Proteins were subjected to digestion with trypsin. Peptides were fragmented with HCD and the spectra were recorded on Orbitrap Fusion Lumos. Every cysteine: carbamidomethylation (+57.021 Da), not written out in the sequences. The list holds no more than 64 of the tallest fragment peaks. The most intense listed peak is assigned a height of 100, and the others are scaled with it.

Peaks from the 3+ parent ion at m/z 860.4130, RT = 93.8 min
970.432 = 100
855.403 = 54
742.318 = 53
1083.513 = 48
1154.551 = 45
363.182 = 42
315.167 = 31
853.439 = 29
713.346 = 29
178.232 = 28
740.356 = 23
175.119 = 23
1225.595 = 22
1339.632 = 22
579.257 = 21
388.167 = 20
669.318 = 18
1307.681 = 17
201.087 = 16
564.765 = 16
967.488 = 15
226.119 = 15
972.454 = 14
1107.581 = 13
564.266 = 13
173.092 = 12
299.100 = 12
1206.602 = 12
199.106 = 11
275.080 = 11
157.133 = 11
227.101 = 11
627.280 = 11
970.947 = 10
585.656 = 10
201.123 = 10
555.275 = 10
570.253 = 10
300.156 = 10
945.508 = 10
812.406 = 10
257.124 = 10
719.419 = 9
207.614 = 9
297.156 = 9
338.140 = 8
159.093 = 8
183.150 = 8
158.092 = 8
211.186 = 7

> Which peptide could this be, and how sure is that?
KADPQEAINCLNAAIDIYTDMGR
Chance of being right: 99%
Competing matches: none in contention

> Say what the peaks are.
{"y1-NH3": 158.092, "int(EA-CO)": 173.092, "y1": 175.119, "int(EA)": 201.087, "int(PQ)": 226.119, "int(NAA)": 257.124, "int(NC)": 275.080, "b3-H2O": 297.156, "int(AID)": 300.156, "b3": 315.167, "y3": 363.182, "int(INC)": 388.167, "b10²⁺": 564.266, "b10²⁺ M+1": 564.765, "y5": 579.257, "b6": 669.318, "b13²⁺": 713.346, "b7": 740.356, "y6": 742.318, "b8": 853.439, "y7": 855.403, "b9": 967.488, "y8": 970.432, "y9": 1083.513, "y10": 1154.551, "y11": 1225.595, "y12": 1339.632}